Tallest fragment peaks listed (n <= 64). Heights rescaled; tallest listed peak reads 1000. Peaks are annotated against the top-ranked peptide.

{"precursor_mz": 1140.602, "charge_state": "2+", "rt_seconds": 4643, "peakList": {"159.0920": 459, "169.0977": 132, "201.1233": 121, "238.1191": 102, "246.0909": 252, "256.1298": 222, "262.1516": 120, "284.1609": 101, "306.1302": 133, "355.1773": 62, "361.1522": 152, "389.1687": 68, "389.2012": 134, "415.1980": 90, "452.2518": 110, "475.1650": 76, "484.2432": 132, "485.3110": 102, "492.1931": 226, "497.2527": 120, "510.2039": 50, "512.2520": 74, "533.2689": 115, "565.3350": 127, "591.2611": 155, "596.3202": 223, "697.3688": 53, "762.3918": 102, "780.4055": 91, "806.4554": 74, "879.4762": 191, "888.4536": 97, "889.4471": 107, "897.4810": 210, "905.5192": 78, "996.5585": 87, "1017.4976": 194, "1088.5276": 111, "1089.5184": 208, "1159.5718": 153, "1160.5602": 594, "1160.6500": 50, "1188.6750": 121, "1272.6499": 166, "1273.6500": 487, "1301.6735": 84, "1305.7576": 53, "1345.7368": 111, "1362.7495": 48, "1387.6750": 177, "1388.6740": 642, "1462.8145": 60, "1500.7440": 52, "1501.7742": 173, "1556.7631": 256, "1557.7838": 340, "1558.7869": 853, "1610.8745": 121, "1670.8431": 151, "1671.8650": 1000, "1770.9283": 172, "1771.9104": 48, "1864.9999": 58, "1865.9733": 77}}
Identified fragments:
- 159.09: Imm-W
- 201.12: a2
- 306.13: y3
- 415.20: b3
- 512.25: b4
- 1301.67: y12
- 1610.87: y15
Leading candidate: IDWPASPVIPYHVVTTVVTGE (probable)
Bonds covered: 5 of 20
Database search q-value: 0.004
Residues the ladder does not order: I1-W3, A5-S6, P7-I9, P10-V18, T19-E21

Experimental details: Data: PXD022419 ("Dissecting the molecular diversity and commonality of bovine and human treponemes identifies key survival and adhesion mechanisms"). Recorded for this sample: organism: Treponema phagedenis; material: cell pellet. Proteolysis was carried out with trypsin. Tandem mass spectra were obtained on Q Exactive.